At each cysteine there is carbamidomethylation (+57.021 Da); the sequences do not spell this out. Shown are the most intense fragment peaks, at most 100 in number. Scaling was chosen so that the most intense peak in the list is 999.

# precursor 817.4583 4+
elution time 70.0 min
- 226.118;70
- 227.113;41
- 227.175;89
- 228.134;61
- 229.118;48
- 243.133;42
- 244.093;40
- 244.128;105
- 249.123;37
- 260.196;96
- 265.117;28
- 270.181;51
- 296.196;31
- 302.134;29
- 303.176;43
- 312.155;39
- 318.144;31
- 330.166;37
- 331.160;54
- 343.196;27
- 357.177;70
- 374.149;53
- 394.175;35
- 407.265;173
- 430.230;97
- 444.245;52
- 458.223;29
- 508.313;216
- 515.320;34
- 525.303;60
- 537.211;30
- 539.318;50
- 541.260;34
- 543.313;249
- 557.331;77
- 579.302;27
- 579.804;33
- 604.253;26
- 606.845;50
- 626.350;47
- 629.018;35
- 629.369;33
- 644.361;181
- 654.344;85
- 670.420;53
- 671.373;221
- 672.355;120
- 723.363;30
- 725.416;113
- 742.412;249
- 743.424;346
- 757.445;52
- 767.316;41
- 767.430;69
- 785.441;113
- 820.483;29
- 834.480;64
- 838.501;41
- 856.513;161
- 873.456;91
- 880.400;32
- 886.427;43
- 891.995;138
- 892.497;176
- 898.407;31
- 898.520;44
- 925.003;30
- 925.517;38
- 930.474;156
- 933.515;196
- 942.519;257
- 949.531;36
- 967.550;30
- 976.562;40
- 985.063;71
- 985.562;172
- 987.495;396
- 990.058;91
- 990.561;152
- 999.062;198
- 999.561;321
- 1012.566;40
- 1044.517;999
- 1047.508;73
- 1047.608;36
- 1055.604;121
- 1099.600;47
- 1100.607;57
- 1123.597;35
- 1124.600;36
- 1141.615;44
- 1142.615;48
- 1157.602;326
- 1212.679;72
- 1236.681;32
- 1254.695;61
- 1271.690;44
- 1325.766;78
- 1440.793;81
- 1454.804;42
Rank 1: VSDKITVIENLLDKVDTLIIGGGMAYTFLK
Estimated confidence: very strong, 99%
Alternative assignments: none found
PTMs: none; Elemental formula: C149H248N34O45S; Precursor mass error: +4.8 ppm; Intensity explained: 79%; Backbone bonds with an ion: 25 of 29; From protein: Phosphoglycerate kinase (pgk, L7VTZ3); Measured neutral mass: 3265.804 Da
Ion assignments: 260.20: y2 +LK | 407.27: y3 +F | 508.31: y4 +T | 671.37: y5 +Y | 742.41: y6 +A | 873.46: y7 +M | 930.47: y8 +G | 987.50: y9 +G | 1044.52: y10 +G | 1157.60: y11 +I | 579.30: y11^2 | 1141.62: y21^2 | 302.13: b3 +VSD | 430.23: b4 +K | 543.31: b5 +I | 644.36: b6 +T | 743.42: b7 +V | 856.51: b8 +I | 985.56: b9 +E | 1099.60: b10 +N | 1212.68: b11 +L | 606.85: b11^2 | 1325.77: b12 +L | 1440.79: b13 +D | 834.48: b15^2 +KV | 892.00: b16^2 +D | 942.52: b17^2 +T | 999.06: b18^2 +L | 1055.60: b19^2 +I | 654.34: y5-NH3 | 525.30: b5-H2O | 626.35: b6-H2O | 725.42: b7-H2O | 838.50: b8-H2O | 967.55: b9-H2O | 933.52: b17-H2O^2 | 990.06: b18-H2O^2 | 515.32: a5 | 227.18: internal LL | 228.13: internal NL | 229.12: internal LD | 243.13: internal IE | 244.09: internal EN | 244.13: internal DK | 249.12: internal TF | 265.12: internal YT | 312.16: internal DTL-H2O | 330.17: internal DTL | 331.16: internal SDK | 343.20: internal DKV | 357.18: internal IEN | 444.25: internal SDKI | 458.22: internal DKVD | 579.80: y11^2+i | 892.50: b16^2+i | 990.56: b18-H2O^2+i | 999.56: b18^2+i | 1100.61: b10+i

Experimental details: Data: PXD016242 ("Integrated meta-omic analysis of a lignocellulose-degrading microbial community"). Experimental condition: organism: SEM1b microbial consortium (Ruminiclostridium thermocellum, Coprothermobacter proteolyticus, Methanothermobacter thermautotrophicus and others); material: cells from culture; medium: spruce cellulose medium; time: 18 h. Proteolytic enzyme: trypsin. For these measurements the instrument was Q Exactive and fragmentation was done by HCD.